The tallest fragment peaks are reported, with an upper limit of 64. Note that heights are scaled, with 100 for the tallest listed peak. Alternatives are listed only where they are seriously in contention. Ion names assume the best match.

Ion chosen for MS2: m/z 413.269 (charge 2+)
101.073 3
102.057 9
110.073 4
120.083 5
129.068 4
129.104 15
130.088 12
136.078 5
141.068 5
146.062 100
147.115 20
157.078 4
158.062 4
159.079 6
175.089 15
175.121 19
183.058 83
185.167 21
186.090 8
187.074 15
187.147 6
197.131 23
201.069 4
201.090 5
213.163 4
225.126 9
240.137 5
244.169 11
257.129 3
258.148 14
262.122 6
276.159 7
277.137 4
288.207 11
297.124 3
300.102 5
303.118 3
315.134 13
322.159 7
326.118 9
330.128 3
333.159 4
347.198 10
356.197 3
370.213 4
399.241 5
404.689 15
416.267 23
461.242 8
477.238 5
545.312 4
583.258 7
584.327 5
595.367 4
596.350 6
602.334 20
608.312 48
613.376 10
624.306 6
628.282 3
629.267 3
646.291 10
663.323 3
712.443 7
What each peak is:
m/z 101.073: imm. Q
m/z 129.104: y1-H2O
m/z 130.088: y1-NH3
m/z 147.115: y1
m/z 185.167: a2
m/z 213.163: b2
m/z 244.169: y2
m/z 596.350: y5-NH3
m/z 613.376: y5
m/z 712.443: y6
Candidate: IVQQLPK [90%]
Calculated monoisotopic mass: 824.5120 Da
Share of listed intensity explained: 15%
Bond coverage: 4 of 6
Protein match: Penicillin-binding protein (BTBSAS_30099, A0A1D2KPS3)
Position in protein: 631-637
Taxon: Brochothrix thermosphacta
Order taken from the database: Q3-L5

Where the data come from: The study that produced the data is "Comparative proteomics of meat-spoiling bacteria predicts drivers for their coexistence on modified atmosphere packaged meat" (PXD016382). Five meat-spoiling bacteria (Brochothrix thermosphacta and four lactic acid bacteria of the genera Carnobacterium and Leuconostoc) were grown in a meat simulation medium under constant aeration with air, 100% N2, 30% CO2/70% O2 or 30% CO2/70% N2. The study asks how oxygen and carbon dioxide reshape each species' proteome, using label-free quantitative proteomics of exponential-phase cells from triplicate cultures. Conditions of this sample: material: bacterial cells; medium: meat simulation medium; time: exponential growth phase. The protein sample was treated with trypsin for digestion. MS/MS on Q Exactive HF-X, fragmentation by HCD.